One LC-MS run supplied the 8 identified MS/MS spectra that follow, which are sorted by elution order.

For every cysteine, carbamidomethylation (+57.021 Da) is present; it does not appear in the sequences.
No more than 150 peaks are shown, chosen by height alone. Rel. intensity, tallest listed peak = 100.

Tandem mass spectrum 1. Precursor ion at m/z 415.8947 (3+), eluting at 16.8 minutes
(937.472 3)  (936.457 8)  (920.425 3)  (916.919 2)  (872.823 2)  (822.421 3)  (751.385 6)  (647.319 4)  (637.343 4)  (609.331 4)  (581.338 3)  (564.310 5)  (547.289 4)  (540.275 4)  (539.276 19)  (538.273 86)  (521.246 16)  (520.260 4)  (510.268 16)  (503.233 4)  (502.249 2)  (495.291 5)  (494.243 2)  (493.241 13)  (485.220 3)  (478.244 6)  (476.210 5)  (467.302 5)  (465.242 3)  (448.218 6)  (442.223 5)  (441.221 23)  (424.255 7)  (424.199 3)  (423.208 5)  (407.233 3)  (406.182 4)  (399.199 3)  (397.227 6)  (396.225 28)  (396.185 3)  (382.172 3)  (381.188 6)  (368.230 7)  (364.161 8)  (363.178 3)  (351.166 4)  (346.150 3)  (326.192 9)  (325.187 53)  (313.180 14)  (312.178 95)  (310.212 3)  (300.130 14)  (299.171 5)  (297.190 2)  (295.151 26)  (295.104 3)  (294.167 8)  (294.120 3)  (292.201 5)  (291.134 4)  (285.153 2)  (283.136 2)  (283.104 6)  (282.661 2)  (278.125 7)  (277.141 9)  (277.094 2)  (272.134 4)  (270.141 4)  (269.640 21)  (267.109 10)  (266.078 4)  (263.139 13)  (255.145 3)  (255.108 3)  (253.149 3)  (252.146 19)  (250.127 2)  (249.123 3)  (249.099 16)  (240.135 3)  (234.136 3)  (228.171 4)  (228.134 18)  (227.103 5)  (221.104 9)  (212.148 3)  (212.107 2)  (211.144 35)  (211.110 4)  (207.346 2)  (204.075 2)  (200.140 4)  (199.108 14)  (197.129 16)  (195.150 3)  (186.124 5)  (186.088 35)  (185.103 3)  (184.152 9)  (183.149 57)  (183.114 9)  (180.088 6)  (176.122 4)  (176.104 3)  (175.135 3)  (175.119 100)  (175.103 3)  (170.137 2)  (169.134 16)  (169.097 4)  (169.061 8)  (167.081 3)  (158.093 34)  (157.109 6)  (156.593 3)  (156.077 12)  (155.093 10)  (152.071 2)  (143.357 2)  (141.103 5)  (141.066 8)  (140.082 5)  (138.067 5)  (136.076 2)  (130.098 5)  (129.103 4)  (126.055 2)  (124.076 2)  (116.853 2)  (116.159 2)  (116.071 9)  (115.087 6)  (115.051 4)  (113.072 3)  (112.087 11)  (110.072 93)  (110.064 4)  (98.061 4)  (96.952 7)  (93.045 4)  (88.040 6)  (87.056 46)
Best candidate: VPLNANVPEHR (confidence 99%)
Fragment assignments: immonium N (87.056); immonium H (110.072); immonium R-NH3 (112.087); y2²⁺ (156.593); y1-H2O (157.109); y1-NH3 (158.093); a2 (169.134); a2 M+1 (170.137); y1 (175.119); y1 M+1 (176.122); internal PL-CO (183.149); internal PL-CO M+1 (184.152); internal NA (186.088); b2 (197.129); internal PE-CO (199.108); internal LN-CO (200.140); internal PL (211.144); y3-H2O²⁺ (212.107); internal PL M+1 (212.148); internal PE (227.103); internal LN (228.134); internal EH-H2O (249.099); internal EH (267.109); y4²⁺ (269.640); y4²⁺ M+1 (270.141); internal ANV (285.153); b3-H2O (292.201); y2-H2O (294.167); y2-NH3 (295.151); internal LNA (299.171); internal NAN (300.130); b3 (310.212); y2 (312.178); y2 M+1 (313.180); internal PLN (325.187); internal PLN M+1 (326.192); internal PEH-H2O (346.150); internal PEH (364.161); internal PLNA (396.225); internal PLNA M+1 (397.227); internal NANV (399.199); b4-NH3 (407.233); y3-H2O (423.208); b4 (424.255); y3 (441.221); y3 M+1 (442.223); b5 (495.291); internal PLNAN (510.268); y4-H2O (520.260); y4-NH3 (521.246); y4 (538.273); y4 M+1 (539.276); y4 M+2 (540.275); a6 (581.338); b6 (609.331); y5 (637.343); y6 (751.385); y7 (822.421); y8 (936.457)

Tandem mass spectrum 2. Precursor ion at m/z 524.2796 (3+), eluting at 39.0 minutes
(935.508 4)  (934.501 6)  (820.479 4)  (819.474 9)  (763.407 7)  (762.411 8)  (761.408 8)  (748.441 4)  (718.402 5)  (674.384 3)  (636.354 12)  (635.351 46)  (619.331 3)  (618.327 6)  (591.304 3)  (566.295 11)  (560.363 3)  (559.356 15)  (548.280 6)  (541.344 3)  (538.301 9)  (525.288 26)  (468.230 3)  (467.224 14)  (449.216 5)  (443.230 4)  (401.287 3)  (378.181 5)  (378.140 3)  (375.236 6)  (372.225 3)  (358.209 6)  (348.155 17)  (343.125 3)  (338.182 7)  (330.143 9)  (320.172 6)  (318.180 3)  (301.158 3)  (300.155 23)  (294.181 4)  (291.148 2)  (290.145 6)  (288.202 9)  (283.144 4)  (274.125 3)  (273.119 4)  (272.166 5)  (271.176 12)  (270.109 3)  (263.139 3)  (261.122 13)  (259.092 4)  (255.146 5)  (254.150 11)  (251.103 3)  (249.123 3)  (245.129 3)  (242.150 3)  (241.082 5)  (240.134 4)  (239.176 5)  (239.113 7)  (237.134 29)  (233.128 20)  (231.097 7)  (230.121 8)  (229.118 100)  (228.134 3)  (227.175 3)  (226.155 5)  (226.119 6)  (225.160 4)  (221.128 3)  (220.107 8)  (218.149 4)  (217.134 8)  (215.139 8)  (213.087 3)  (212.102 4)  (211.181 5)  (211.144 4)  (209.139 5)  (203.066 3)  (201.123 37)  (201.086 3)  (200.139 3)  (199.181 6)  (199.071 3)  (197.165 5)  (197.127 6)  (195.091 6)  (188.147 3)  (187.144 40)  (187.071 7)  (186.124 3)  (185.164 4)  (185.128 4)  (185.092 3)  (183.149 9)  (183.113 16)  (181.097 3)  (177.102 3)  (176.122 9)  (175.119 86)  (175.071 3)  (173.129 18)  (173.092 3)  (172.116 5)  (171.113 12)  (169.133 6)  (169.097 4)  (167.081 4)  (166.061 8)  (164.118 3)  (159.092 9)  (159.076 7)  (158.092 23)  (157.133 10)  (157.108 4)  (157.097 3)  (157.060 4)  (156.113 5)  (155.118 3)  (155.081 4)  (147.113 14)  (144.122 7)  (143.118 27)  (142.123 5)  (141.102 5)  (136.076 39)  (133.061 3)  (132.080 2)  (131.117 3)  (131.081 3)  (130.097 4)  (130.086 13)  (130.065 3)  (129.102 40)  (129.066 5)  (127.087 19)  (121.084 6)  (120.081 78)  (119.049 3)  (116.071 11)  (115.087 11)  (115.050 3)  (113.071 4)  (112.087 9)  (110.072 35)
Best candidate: VHTEVPFSDGTILR (confidence 99%)
Fragment assignments: immonium H (110.072); immonium R-NH3 (112.087); immonium F (120.081); immonium F M+1 (121.084); y1-H2O (157.108); y1-NH3 (158.092); y1 (175.119); y1 M+1 (176.122); a2 (209.139); b2 (237.134); y2-NH3 (271.176); y2 (288.202); b3-H2O (320.172); b3 (338.182); y3 (401.287); b4-H2O (449.216); b4 (467.224); b4 M+1 (468.230); y5-H2O (541.344); b5-H2O (548.280); y5 (559.356); y5 M+1 (560.363); b5 (566.295); y6 (674.384); y7 (761.408); y7 M+1 (762.411)
Likely interfering peptide: IDALPYSIR, 2+, precursor 524.29. Ions: b2 (229.118); b3 (300.155); y3 (375.236); y4 (538.301); y5 (635.351); y7 (819.474); y8 (934.501)

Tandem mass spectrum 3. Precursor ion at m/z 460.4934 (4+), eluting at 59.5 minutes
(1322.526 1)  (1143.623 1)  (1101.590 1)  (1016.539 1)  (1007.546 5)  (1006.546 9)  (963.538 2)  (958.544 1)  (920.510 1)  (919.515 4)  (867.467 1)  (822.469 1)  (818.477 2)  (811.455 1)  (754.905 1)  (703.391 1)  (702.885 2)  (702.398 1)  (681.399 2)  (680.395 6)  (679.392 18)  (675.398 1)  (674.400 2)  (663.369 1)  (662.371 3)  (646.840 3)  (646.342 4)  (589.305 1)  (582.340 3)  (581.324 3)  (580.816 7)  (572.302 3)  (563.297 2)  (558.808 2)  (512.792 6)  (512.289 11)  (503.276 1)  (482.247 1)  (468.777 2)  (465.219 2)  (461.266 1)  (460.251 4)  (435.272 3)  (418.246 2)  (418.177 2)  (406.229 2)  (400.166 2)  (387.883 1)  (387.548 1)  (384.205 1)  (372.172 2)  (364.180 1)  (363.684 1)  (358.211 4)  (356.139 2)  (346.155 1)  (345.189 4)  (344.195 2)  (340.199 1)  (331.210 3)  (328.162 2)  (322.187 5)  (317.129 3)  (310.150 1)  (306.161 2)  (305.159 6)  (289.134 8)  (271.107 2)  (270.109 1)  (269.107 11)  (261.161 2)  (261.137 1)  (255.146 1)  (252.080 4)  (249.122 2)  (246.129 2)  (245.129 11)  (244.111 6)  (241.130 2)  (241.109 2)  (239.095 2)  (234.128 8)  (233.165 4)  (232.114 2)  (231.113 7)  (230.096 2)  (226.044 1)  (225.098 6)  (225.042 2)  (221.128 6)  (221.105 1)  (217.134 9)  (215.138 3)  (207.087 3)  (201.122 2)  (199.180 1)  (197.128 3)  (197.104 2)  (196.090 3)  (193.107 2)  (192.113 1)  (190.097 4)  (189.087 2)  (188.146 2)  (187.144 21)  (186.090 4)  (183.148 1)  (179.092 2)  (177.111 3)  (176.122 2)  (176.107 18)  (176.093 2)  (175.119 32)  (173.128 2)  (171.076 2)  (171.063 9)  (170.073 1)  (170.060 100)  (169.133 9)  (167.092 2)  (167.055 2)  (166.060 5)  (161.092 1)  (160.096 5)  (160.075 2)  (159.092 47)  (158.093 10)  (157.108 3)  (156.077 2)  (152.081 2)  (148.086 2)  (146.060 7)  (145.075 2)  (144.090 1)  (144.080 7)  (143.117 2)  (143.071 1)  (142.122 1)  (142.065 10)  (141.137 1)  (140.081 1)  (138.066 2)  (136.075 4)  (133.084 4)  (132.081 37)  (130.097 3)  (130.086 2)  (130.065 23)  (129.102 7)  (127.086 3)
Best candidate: WFTLMHSTRPFIFR (confidence 99%)
Fragment assignments: y1-H2O (157.108); y1-NH3 (158.093); immonium W (159.092); immonium W M+1 (160.096); y1 (175.119); y1 M+1 (176.122); y2-NH3 (305.159); y2-NH3 M+1 (306.161); y2 (322.187); y5²⁺ (340.199); internal STR (345.189); internal MHS (356.139); internal PFI (358.211); y9³⁺ (387.548); y9³⁺ M+1 (387.883); y6²⁺ (418.246); y3 (435.272); y7²⁺ (468.777); internal HSTR (482.247); y8²⁺ (512.289); y8²⁺ M+1 (512.792); y9-NH3²⁺ (572.302); y9²⁺ (580.816); y4 (582.340); y10²⁺ (646.342); y10²⁺ M+1 (646.840); y5-NH3 (662.371); y5-NH3 M+1 (663.369); y5 (679.392); y5 M+1 (680.395); y5 M+2 (681.399); y11²⁺ (702.885); y11²⁺ M+1 (703.391); y6-NH3 (818.477); y7-NH3 (919.515); y7-NH3 M+1 (920.510); y8-NH3 (1006.546); y8-NH3 M+1 (1007.546)

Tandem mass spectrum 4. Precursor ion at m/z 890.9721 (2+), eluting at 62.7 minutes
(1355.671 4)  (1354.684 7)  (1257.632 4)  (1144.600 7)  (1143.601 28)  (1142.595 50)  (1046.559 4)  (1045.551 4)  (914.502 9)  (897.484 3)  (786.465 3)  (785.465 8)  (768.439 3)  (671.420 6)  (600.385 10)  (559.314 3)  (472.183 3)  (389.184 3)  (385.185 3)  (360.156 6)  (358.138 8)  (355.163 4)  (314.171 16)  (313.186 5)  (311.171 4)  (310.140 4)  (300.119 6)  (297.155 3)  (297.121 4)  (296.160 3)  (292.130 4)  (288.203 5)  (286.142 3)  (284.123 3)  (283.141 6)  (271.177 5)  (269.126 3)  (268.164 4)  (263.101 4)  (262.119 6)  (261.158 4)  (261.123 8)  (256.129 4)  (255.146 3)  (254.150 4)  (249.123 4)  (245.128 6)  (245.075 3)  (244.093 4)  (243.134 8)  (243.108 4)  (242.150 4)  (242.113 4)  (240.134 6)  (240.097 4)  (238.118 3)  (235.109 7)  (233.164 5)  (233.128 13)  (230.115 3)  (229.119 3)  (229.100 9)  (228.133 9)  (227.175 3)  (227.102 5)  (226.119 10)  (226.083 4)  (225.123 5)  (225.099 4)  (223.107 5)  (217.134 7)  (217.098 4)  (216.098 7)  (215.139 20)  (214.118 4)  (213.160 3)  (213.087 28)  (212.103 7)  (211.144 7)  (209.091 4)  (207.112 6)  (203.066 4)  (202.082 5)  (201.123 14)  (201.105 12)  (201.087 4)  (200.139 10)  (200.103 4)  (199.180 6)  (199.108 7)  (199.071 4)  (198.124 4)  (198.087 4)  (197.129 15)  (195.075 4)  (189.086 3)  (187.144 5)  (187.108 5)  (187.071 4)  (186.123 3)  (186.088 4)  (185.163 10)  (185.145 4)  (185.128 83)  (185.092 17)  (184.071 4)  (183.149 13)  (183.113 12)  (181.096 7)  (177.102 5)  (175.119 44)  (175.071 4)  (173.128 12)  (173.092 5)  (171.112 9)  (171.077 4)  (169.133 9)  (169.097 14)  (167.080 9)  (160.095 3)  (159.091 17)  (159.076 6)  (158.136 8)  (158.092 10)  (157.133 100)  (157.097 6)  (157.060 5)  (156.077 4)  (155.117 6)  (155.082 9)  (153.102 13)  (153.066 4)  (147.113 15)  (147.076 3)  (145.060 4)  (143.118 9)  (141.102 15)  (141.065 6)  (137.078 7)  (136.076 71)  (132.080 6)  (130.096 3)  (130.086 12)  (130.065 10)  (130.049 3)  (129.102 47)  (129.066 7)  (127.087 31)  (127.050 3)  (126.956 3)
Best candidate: AIELPDPMENAGAALIR (confidence 90%)
Fragment assignments: a2 (157.133); y1-NH3 (158.092); a2 M+1 (158.136); y1 (175.119); b2 (185.128); internal AGA (200.103); internal NAG (243.108); y2-NH3 (271.177); y2 (288.203); b3-H2O (296.160); internal PDP (310.140); internal GAAL (313.186); b3 (314.171); internal PMEN (472.183); y6 (600.385); y7 (671.420); y8-NH3 (768.439); y8 (785.465); y8 M+1 (786.465); y9-NH3 (897.484); y9 (914.502); y10 (1045.551); y10 M+1 (1046.559); y11 (1142.595); y11 M+1 (1143.601); y11 M+2 (1144.600); y12 (1257.632); y13 (1354.684)

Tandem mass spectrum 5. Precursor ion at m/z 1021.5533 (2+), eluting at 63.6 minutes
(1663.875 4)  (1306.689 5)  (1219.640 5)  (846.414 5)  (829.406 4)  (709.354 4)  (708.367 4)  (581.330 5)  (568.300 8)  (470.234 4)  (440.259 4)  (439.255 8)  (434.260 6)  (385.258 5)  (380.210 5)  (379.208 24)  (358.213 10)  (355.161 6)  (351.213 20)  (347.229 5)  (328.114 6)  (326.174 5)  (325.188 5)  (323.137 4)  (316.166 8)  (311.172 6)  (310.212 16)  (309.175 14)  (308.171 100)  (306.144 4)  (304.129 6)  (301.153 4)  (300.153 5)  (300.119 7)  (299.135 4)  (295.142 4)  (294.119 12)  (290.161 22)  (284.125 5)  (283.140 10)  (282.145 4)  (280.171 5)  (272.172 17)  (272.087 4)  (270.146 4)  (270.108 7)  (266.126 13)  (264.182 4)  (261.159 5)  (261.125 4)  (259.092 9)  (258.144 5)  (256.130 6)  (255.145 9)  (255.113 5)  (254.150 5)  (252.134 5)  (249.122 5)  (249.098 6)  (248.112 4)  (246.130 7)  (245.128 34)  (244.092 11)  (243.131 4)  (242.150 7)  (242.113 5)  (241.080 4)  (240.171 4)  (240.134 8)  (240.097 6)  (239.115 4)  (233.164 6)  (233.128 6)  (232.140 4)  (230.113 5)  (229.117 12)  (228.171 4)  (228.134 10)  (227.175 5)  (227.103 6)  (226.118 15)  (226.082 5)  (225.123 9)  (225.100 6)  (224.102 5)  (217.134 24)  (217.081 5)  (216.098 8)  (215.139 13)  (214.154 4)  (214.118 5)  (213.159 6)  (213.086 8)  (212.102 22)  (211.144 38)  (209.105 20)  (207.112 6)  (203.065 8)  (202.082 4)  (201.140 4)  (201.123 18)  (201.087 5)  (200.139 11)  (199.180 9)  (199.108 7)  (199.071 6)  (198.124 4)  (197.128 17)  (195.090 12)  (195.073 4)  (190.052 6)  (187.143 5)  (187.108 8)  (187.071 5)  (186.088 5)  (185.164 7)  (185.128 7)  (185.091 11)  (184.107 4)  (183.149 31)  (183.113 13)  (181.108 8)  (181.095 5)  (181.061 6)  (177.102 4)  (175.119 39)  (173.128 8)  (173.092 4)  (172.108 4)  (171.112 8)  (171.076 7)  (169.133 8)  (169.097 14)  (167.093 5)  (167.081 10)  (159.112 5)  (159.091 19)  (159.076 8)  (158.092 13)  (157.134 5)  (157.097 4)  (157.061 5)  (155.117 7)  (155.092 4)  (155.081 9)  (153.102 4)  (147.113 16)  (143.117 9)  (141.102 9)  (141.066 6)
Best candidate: LGHAPFIPLVEESAFSSLK (confidence 90%)
Fragment assignments: a2 (143.117); y1 (147.113); b2-H2O (153.102); b2 (171.112); b3-H2O (290.161); b3 (308.171); b3 M+1 (309.175); y3 (347.229); a4 (351.213); b4 (379.208); b4 M+1 (380.210); y4 (434.260); y5 (581.330); y12 (1306.689)

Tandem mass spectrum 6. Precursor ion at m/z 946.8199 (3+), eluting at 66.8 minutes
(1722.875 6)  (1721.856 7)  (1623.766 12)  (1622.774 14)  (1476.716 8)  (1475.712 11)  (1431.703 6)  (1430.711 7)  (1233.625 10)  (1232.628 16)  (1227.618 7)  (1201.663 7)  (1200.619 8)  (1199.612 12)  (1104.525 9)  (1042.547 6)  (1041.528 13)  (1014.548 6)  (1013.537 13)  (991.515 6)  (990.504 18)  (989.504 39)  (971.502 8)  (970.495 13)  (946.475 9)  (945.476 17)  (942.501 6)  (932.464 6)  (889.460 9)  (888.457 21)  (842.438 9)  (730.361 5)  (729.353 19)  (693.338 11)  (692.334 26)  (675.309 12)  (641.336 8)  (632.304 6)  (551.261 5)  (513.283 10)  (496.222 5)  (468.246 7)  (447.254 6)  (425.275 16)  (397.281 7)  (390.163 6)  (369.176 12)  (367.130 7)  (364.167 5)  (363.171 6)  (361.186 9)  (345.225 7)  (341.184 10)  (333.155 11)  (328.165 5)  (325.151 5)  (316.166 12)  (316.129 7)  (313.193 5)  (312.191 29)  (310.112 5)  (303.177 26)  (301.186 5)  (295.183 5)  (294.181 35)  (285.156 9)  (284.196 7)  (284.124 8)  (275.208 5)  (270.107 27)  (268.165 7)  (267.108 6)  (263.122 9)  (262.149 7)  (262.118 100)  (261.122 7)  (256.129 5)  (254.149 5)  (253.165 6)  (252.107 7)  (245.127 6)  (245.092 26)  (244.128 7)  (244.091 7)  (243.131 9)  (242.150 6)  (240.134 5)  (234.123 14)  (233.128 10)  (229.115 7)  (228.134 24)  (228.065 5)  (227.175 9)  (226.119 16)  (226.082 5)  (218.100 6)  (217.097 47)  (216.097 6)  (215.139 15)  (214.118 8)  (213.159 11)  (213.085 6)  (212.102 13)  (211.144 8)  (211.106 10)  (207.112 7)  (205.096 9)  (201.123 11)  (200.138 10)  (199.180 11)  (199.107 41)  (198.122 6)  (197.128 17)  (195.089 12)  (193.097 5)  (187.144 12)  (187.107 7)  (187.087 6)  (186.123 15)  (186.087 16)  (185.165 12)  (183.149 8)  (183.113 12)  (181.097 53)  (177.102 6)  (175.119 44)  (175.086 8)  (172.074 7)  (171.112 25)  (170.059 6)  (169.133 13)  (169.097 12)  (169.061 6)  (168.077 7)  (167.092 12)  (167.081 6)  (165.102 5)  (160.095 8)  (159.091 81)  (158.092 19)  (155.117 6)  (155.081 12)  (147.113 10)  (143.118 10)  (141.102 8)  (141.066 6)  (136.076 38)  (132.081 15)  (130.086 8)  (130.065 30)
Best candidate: FNVQGFPTILVFGADKDTPVPYEGAR (confidence 90%)
Fragment assignments: immonium Y (136.076); y1-NH3 (158.092); y1 (175.119); a2 (234.123); internal GAD (244.091); b2-NH3 (245.092); b2 (262.118); b2 M+1 (263.122); internal VQG (285.156); internal PVP (294.181); internal PVP M+1 (295.183); y3 (303.177); internal PTI (312.191); internal PTI M+1 (313.193); internal QGF (333.155); b3 (361.186); internal PYE (390.163); internal PTIL (425.275); y6-NH3 (675.309); y6 (692.334); y6 M+1 (693.338); y14-H2O²⁺ (729.353); y8 (888.457); y8 M+1 (889.460); y9 (989.504); y9 M+1 (990.504); y9 M+2 (991.515); y10 (1104.525); y11 (1232.628); y11 M+1 (1233.625); y14 (1475.712); y14 M+1 (1476.716); y15 (1622.774); y15 M+1 (1623.766); y16 (1721.856)

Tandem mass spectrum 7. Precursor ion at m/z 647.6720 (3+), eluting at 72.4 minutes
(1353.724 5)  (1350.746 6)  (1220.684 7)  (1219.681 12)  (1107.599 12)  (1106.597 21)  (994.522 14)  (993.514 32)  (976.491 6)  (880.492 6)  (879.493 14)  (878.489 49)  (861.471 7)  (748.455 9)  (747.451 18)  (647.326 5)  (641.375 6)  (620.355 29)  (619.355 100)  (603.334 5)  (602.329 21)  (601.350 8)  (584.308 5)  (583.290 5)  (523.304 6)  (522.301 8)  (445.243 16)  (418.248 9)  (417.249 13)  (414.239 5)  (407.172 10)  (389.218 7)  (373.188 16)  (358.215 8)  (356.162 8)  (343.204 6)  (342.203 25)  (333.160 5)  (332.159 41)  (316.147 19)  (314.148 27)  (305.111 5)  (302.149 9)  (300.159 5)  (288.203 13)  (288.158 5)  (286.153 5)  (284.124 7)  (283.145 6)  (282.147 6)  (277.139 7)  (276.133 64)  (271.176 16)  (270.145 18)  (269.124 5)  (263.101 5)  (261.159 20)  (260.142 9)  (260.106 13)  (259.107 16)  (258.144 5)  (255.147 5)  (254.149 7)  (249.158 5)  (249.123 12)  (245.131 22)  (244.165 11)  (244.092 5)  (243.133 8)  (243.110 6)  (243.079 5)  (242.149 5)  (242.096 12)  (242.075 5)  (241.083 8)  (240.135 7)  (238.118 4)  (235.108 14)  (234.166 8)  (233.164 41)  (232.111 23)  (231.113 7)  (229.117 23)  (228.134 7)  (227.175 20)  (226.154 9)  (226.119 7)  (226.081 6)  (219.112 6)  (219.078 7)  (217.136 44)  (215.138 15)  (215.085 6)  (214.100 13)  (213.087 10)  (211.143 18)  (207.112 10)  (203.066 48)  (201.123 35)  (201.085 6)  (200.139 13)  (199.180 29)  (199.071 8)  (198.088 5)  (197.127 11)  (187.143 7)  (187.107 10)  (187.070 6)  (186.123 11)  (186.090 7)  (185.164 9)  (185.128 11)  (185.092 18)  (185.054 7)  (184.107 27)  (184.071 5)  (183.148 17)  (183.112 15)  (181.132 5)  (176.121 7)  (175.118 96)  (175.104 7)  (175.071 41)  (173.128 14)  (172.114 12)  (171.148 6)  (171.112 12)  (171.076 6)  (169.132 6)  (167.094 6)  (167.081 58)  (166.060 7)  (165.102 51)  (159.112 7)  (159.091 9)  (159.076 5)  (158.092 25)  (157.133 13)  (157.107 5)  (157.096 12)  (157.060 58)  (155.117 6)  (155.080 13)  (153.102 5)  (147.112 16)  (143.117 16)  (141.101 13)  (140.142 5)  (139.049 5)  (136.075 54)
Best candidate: SDLFQMLLDMKPSFIR (confidence 99%)
Fragment assignments: y1-H2O (157.107); y1-NH3 (158.092); a2 (175.071); y1 (175.118); y1 M+1 (176.121); b2-H2O (185.054); b2 (203.066); y2-NH3 (271.176); a3 (288.158); y2 (288.203); internal PSF-H2O (314.148); b3 (316.147); internal PSF (332.159); internal PSF M+1 (333.160); internal LLD (342.203); internal LLD M+1 (343.204); internal MLL (358.215); internal QML (373.188); internal LFQ (389.218); internal FQM (407.172); internal PSFI (445.243); y4 (522.301); y5-H2O (601.350); y5-NH3 (602.329); y5-NH3 M+1 (603.334); y5 (619.355); y5 M+1 (620.355); y6 (747.451); y6 M+1 (748.455); y7-NH3 (861.471); y7 (878.489); y7 M+1 (879.493); y7 M+2 (880.492); y8-NH3 (976.491); y8 (993.514); y8 M+1 (994.522); y9 (1106.597); y9 M+1 (1107.599); y10 (1219.681); y10 M+1 (1220.684)

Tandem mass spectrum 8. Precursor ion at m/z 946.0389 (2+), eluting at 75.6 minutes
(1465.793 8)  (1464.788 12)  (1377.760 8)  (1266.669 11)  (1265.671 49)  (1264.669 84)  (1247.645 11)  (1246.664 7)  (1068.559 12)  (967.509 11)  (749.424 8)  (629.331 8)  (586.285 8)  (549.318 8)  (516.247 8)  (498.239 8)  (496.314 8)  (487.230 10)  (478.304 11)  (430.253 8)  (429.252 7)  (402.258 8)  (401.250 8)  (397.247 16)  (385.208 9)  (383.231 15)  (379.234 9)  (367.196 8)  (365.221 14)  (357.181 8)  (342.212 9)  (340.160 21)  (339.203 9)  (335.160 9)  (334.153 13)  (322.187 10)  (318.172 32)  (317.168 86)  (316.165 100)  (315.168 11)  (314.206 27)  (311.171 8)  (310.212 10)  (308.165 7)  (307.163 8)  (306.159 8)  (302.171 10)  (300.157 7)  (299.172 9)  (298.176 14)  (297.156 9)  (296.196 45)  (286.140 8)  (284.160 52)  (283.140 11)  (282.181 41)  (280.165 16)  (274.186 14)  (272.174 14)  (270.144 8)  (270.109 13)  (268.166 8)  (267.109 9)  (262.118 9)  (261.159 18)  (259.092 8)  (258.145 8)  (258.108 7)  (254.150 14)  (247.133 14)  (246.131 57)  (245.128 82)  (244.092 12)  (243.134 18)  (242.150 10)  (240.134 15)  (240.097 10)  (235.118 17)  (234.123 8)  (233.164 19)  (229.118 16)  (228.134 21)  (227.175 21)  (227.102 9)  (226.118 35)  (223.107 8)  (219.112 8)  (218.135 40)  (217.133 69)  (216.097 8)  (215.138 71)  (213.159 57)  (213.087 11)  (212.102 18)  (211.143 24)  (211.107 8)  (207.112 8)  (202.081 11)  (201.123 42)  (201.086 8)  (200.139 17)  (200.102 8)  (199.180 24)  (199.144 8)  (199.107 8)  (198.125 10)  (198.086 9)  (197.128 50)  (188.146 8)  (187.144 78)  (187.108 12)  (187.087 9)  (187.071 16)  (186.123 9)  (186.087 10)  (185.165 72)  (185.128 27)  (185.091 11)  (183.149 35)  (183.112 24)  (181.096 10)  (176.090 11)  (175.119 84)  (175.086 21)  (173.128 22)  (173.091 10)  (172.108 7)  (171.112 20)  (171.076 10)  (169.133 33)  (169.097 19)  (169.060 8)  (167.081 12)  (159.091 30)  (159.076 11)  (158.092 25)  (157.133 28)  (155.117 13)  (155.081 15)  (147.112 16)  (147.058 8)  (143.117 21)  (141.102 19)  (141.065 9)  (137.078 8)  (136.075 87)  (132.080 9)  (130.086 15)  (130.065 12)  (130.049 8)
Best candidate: VITLSLPVTSMLSNLFR (confidence 99%)
Fragment assignments: y1-NH3 (158.092); y1 (175.119); a2 (185.165); b2 (213.159); internal SLP-H2O (280.165); internal TLS-H2O (284.160); b3-H2O (296.196); internal LSN-H2O (297.156); internal SLP (298.176); internal TLS (302.171); internal LPV (310.212); b3 (314.206); internal LSN (315.168); y2 (322.187); internal PVTS (385.208); internal SLPV (397.247); b5-H2O (496.314); internal PVTSM (516.247); y4 (549.318); internal PVTSML (629.331); y6 (749.424); y8 (967.509); y9 (1068.559); y11-H2O (1246.664); y11-NH3 (1247.645); y11 (1264.669); y11 M+1 (1265.671); y11 M+2 (1266.669); y12 (1377.760); y13 (1464.788); y13 M+1 (1465.793)

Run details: Enzyme used for proteolysis: trypsin. Fragmentation | HCD.